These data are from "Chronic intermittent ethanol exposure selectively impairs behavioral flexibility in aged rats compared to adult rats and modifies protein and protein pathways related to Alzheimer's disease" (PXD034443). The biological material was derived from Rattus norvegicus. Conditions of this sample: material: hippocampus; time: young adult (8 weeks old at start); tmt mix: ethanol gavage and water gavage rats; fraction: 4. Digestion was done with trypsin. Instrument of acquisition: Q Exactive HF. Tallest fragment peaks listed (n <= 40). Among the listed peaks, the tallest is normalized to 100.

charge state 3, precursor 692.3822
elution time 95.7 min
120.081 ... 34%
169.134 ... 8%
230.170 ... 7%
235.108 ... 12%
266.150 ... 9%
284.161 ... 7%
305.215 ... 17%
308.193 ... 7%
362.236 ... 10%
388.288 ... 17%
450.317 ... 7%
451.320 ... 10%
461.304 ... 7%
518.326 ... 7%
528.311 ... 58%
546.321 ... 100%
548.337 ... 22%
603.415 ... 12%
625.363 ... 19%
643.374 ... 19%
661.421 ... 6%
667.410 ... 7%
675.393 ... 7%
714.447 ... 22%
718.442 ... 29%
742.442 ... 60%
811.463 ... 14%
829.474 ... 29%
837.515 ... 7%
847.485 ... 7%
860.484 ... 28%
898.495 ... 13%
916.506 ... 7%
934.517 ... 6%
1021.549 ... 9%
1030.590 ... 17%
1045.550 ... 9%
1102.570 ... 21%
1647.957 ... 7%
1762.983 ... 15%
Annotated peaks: 120.081: immonium F, 266.150: internal SPV-H2O, 284.161: internal SPV, 305.215: cleaved tag, 362.236: b1, 518.326: a3, 528.311: b3-H2O, 546.321: b3, 548.337: internal K[TMTpro]D, 603.415: internal GIK[TMTpro], 625.363: b4-H2O, 643.374: b4, 661.421: internal IK[TMTpro]D, 714.447: a5, 718.442: internal GIK[TMTpro]D, 742.442: b5, 811.463: b6-H2O, 829.474: b6, 860.484: y4, 898.495: b7-H2O, 916.506: b7, 1030.590: y6, 1045.550: b8, 1102.570: b9, 1647.957: b11, 1762.983: b12
Putative peptide: [TMTpro]-GPSPVSSEGIK[TMTpro]DFF
How sure: confident, 99%
PTMs: a TMTpro tag on the N-terminus and a TMTpro tag on K11; Molecular formula: C83[13C]14H149N17[15N]4O28; Monoisotopic mass: 2074.1232 Da; Precursor mass error: +0.8 ppm; Bonds covered: 11 of 13; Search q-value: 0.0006; Protein's organism: Rattus norvegicus; Measured neutral mass: 2074.125 Da; Cleavage: one end was not made by the enzyme; Order not shown by the fragments: P2-S3